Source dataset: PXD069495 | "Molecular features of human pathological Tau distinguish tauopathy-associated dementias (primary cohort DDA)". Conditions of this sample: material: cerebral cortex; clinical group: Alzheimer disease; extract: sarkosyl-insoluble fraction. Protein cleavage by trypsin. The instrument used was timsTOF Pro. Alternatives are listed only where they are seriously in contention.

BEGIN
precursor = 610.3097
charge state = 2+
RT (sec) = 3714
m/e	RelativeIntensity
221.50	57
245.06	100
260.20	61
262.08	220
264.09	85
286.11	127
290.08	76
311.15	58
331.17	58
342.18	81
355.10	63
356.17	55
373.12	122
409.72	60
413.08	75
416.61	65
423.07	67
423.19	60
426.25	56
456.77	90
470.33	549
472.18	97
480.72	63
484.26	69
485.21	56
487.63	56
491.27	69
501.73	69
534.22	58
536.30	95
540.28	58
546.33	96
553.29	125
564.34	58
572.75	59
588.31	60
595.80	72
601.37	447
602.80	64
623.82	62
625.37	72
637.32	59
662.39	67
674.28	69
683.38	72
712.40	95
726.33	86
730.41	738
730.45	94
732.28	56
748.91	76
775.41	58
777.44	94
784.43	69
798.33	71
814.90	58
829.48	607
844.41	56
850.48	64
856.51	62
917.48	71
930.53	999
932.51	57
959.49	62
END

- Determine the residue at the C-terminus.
  K (lysine).

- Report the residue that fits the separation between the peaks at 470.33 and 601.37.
  The two peaks differ by 131.04; this matches methionine (M), residue mass 131.04.

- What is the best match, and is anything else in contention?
  DC(pam)TVEMPILK
Estimated confidence: 99%
Other contenders: none found

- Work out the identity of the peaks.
  a2 (262.08), b2 (290.08), int MPI (342.18), b3-H2O (373.12), y8-H2O++ (456.77), y4 (470.33), b4-H2O (472.18), y5 (601.37), y6-H2O (712.40), y6 (730.41), y7 (829.48), y8 (930.53)

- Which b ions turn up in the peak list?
  b2.

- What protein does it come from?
  C-terminal-binding protein 1 (CTBP1, Q13363), residues 37 to 46; the same sequence is also encoded elsewhere (other genes: 1).